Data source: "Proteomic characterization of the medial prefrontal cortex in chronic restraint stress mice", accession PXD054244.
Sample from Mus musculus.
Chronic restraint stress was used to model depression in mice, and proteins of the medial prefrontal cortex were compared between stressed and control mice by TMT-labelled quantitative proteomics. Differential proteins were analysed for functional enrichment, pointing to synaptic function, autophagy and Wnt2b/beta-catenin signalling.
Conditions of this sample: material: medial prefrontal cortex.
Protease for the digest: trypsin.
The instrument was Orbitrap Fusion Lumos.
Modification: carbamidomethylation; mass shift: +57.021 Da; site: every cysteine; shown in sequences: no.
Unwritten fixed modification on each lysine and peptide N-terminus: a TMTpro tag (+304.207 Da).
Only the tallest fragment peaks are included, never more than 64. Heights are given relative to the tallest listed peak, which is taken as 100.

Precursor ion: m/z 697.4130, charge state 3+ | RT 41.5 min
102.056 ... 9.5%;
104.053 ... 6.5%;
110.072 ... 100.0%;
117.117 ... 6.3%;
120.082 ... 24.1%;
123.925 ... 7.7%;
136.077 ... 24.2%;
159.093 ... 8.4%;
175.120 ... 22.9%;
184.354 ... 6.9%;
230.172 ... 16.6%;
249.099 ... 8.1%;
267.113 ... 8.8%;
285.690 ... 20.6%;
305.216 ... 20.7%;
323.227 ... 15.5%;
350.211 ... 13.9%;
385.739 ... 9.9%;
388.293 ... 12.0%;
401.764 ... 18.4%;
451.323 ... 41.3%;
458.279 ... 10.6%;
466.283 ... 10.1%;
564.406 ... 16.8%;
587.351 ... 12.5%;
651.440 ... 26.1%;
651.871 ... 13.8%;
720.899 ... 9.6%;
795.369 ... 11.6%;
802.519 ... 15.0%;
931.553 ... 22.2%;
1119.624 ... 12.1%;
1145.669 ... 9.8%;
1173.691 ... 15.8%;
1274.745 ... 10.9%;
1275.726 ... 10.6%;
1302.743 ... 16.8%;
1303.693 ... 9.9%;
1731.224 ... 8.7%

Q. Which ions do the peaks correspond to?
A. 451.323 -> y1 +K, 564.406 -> y2 +I, 651.440 -> y3 +S, 802.519 -> b4, 401.764 -> b4 2+, 931.553 -> b5 +E, 466.283 -> b5 2+, 1173.691 -> b7 +IE, 587.351 -> b7 2+, 1302.743 -> b8 +E, 651.871 -> b8 2+, 1274.745 -> a8, 249.099 -> int EH-H2O, 267.113 -> int EH, 102.056 -> Imm-E, 110.072 -> Imm-H, 305.216 -> whole tag

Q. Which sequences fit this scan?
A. {"RILDEIEEHSIK": "99%"}

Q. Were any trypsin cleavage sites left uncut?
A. Count: 1. Location: after R1.